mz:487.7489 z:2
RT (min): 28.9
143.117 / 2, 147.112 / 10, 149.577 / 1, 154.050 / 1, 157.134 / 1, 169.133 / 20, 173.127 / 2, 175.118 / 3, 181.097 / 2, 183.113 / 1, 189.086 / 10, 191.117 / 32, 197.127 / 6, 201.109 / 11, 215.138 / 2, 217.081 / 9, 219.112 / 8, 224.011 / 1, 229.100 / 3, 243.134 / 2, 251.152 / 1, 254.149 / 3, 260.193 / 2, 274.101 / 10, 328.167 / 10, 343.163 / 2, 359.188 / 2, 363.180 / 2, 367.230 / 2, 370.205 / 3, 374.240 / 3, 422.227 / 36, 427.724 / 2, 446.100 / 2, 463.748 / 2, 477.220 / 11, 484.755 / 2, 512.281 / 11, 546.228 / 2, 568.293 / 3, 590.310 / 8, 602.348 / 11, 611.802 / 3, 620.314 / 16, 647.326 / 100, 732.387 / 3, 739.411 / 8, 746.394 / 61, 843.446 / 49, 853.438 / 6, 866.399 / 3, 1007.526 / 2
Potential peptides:
- MPVGINMGR | high
PTMs: none
Calculated monoisotopic mass: 973.4837 Da
Precursor mass error: -0.5 ppm
Intensity explained: 62%
Bonds covered: 7 of 8
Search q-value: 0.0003
Organism: Arabidopsis thaliana
Neutral mass: 973.483 Da
Termini: one end was not made by the enzyme
Residues whose order the peaks leave open: M7-G8
Peak labels: 647.326 [y6], 746.394 [y7], 843.446 [y8], 422.227 [y8²⁺], 169.133 [int. PV-CO], 477.220 [y4], 328.167 [b3], 590.310 [y5], 197.127 [int. PV], 229.100 [b2], 254.149 [int. PVG], 175.118 [y1], 363.180 [y3], 367.230 [int. PVGI]

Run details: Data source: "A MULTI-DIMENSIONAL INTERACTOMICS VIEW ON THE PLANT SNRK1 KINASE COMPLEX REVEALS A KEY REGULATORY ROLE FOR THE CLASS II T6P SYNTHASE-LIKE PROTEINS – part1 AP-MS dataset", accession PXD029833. Organism(s): Arabidopsis thaliana. The protein sample was treated with trypsin for digestion.